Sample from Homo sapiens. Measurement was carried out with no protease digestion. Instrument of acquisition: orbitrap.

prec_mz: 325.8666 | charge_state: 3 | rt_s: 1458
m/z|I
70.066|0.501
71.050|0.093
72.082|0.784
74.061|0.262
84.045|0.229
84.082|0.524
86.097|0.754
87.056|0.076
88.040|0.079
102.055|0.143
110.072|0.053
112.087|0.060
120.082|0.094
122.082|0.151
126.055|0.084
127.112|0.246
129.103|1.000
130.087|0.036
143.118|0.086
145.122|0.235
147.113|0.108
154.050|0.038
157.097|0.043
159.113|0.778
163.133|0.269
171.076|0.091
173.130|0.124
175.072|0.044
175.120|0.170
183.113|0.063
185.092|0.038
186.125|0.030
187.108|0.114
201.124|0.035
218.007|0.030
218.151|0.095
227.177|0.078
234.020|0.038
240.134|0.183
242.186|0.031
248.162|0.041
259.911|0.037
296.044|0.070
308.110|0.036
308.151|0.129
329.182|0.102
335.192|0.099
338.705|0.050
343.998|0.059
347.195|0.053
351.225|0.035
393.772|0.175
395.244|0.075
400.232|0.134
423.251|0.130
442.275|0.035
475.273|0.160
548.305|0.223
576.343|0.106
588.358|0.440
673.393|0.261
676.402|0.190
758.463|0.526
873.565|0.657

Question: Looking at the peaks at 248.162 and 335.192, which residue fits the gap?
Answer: Subtraction gives 87.030, which matches the residue mass of serine (S) (87.032).

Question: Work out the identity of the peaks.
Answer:
y(1) +K: 147.113
y(1)^2+: 74.061
y(2) +T: 248.162
y(3) +S: 335.192
y(5) +NV: 548.305
y(6) +K: 676.402
y(6)^2+: 338.705
y(7)^2+ +I: 395.244
b(2) +SV: 187.108
y(1)-H2O: 129.103
y(1)-NH3: 130.087
a(2): 159.113
imm(V): 72.082
imm(K-NH3): 84.082
imm(L/I): 86.097
imm(N): 87.056

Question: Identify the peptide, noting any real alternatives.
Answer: SVIKNVSTK, 99%

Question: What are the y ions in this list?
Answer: y1, y2, y3, y5, y6 and y7.

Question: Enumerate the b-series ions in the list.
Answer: b2.

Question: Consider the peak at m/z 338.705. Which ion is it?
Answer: m/z: 338.705 | Ion: y(6)^2+ | Description: the last 6 residues (KNVSTK), charge 2+